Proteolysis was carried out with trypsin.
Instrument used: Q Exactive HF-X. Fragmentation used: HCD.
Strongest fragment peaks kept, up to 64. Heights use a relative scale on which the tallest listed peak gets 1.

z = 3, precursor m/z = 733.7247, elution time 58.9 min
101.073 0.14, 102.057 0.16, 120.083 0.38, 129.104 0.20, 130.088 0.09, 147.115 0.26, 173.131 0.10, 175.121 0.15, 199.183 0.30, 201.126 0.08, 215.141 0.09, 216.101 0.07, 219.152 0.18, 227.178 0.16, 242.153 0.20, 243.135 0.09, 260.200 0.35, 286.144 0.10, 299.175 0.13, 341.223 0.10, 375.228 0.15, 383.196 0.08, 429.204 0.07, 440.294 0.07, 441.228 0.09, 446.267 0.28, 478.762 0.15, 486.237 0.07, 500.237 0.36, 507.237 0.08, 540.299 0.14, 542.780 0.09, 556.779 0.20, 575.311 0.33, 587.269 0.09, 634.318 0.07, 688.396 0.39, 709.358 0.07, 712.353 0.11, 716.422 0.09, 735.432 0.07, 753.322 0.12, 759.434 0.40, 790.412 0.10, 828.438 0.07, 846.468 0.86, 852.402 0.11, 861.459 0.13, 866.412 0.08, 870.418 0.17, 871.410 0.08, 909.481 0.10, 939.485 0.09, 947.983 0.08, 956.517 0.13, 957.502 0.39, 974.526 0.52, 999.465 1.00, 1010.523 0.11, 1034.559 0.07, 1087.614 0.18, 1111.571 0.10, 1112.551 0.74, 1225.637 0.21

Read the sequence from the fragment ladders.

The precursor sits at m/z 733.7247 with charge 3+, so the neutral mass is 2198.152 Da.

From the C-terminus, the y series, with water plus one proton (19.018) as its origin:
y1 147.115: +128.097 = K
y2 260.200: +113.085 = L/I
y3 375.228: +115.028 = D
y4 446.267: +71.039 = A
y5 575.311: +129.044 = E
y6 688.396: +113.085 = L/I
y7 759.434: +71.038 = A
y8 846.468: +87.034 = S
y9 974.526: +128.058 = Q
y10 1087.614: +113.088 = L/I
The last y ion falls 1111.55 short of MH+, which corresponds to an unresolved gap

With a proton (1.007) as the starting point, the b ladder from the N-terminus reads:
b? 441.228: +440.221 = an unresolved gap
b? 540.299: +99.071 = V
b? 712.353: +172.054 = maybe D + G; order not shown
b? 870.418: +158.065 = maybe A + S, or G + T; order not shown
b? 999.465: +129.047 = E
b? 1112.551: +113.086 = L/I
b? 1225.637: +113.086 = L/I

These singly charged ions give only part of the sequence: [gap 440.221]V[gap 172.054][gap 158.065]ELLQSALEADLK. Read L as L or I.

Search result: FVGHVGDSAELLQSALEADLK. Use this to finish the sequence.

FVGH weighs 440.217, for the gap of 440.221.
GD weighs 172.048, for the gap of 172.054.
SA weighs 158.069, for the gap of 158.065.
Whole peptide: calculated 2198.122 Da, measured 2198.152.

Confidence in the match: 99%
Assigned peaks:
ion	m/z
b(10)	999.465
y(8)	846.468
b(11)	1112.551
y(9)	974.526
y(7)	759.434
y(9)-17	957.502
y(6)	688.396
immonium F	120.083
b(10)(2+)	500.237
y(2)	260.200
y(5)	575.311
LL-28 internal	199.183
y(4)	446.267
y(1)	147.115
b(12)	1225.637
LQ internal	242.153
b(11)(2+)	556.779
y(1)-18	129.104
y(10)	1087.614
a(2)	219.152
b(9)	870.418
LL internal	227.178
immonium E	102.057
y(9)-18(2+)	478.762
y(3)	375.228
b(5)	540.299
immonium Q	101.073
y(9)-18	956.517
b(7)	712.353
y(1)-17	130.088
b(4)	441.228
EL-28 internal	215.141
EL internal	243.135
QS internal	216.101
LEAD internal	429.204